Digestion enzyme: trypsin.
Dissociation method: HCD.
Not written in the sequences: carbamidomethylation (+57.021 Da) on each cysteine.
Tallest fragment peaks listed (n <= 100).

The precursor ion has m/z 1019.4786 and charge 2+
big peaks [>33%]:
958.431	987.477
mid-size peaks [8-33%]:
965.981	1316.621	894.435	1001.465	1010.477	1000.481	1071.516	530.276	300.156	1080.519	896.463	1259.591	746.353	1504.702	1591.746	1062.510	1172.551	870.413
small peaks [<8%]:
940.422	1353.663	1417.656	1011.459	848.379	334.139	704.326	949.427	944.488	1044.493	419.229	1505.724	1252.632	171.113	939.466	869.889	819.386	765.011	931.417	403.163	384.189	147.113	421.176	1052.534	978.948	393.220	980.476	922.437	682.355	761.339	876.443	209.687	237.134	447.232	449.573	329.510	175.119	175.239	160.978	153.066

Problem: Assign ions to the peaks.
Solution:
- 147.113: y1
- 171.113: b2
- 300.156: b3
- 334.139: int GEF
- 393.220: y3
- 419.229: a4
- 421.176: int GEFS
- 447.232: b4
- 530.276: y4
- 682.355: y6-CH4SO
- 704.326: b7-H2O
- 746.353: y6
- 761.339: b8-H2O
- 848.379: b9-H2O
- 869.889: y16²⁺
- 894.435: y8-CH4SO
- 940.422: y8-H2O
- 949.427: b10-H2O
- 958.431: y8
- 987.477: precursor-CH4SO²⁺
- 1010.477: precursor-H2O²⁺
- 1052.534: a11
- 1062.510: b11-H2O
- 1071.516: y9
- 1080.519: b11
- 1172.551: y10
- 1259.591: y11
- 1316.621: y12
- 1353.663: y13-CH4SO
- 1417.656: y13
- 1504.702: y14
- 1591.746: y15

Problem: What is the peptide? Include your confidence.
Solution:
1. IGEFSSTGSTLPDTDHM(+15.99)VK, 0.99

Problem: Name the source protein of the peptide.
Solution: Zinc finger and BTB domain-containing protein 38 (ZBTB38, Q8NAP3), residues 434 to 452.

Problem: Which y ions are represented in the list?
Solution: y1, y3, y4, y6, y8, y9, y10, y11, y12, y13, y14, y15 and y16.

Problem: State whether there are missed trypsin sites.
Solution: None were missed.